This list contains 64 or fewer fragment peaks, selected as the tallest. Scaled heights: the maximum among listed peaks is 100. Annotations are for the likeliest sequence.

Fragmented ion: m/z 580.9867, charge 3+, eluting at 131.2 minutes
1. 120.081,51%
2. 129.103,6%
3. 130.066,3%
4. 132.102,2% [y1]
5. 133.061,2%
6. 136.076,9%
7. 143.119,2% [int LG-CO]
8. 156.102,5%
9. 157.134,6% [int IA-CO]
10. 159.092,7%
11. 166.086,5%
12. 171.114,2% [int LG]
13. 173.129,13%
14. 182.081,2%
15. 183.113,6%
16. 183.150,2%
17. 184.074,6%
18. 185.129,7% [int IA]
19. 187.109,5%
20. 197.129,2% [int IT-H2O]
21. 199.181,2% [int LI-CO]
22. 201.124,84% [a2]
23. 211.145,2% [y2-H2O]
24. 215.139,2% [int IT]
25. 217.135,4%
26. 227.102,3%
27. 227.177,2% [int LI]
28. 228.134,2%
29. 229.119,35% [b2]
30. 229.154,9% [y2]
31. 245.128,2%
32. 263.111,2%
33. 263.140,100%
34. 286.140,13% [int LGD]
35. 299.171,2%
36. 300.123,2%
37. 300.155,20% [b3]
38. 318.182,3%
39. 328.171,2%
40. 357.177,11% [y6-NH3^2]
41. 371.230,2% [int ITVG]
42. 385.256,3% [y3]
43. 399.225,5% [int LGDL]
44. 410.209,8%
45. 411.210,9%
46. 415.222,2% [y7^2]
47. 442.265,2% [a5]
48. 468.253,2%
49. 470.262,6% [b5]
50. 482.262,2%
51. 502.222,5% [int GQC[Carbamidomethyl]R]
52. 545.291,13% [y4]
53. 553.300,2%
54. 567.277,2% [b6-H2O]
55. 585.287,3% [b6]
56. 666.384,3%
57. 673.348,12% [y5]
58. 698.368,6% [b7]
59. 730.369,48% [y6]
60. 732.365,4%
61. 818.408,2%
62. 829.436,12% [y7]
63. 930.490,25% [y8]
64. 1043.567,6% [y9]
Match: DIALGDLITVGQC[Carbamidomethyl]RPL (confident, 98%)
Mods: carbamidomethylation on C13
Chemical formula: C75H129N21O24S
Theoretical neutral mass: 1739.9240 Da
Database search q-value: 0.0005
Protein: Small ribosomal subunit protein uS17 (NEMVEDRAFT_v1g239074, A7RL80)
Precursor neutral mass: 1739.938 Da
Order not shown by the fragments: D1-I2, L4-G5

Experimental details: The origin of the sample is Nematostella vectensis. Experimental condition: material: whole polyps (3 females pooled); strain: North Carolina population; treatment: control (20 °C, normal conditions). Digestion of the proteins employed trypsin. Peptides were fragmented with HCD and the spectra were recorded on Q Exactive.